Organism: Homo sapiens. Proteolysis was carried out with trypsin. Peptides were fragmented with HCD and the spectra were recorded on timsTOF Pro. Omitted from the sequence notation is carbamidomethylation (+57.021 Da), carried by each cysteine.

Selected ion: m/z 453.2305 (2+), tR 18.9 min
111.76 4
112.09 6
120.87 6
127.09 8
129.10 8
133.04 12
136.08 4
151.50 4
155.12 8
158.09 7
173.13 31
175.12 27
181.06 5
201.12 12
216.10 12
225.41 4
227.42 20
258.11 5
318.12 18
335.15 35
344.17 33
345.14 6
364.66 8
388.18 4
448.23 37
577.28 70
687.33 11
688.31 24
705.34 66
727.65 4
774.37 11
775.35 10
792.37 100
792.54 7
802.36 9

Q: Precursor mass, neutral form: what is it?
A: Neutral mass: 904.446 Da; formula: (m/z − 1.00728) × 2.

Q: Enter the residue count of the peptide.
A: 7 residues long.

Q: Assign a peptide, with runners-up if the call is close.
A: LSQEICR (0.99)

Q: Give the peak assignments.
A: 112.09 is immonium R-NH3 | 133.04 is immonium C(cam) | 158.09 is y1-NH3 | 173.13 is a2 | 175.12 is y1 | 201.12 is b2 | 216.10 is internal SQ | 258.11 is internal QE | 318.12 is y2-NH3 | 335.15 is y2 | 344.17 is y5-H2O(2+) | 345.14 is internal SQE | 388.18 is y6-NH3(2+) | 448.23 is y3 | 577.28 is y4 | 687.33 is y5-H2O | 688.31 is y5-NH3 | 705.34 is y5 | 774.37 is y6-H2O | 775.35 is y6-NH3 | 792.37 is y6

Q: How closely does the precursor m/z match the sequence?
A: Against the calculated m/z of 453.2291, the error is +3.1 ppm.

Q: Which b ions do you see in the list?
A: b2.

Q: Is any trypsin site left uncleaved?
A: No.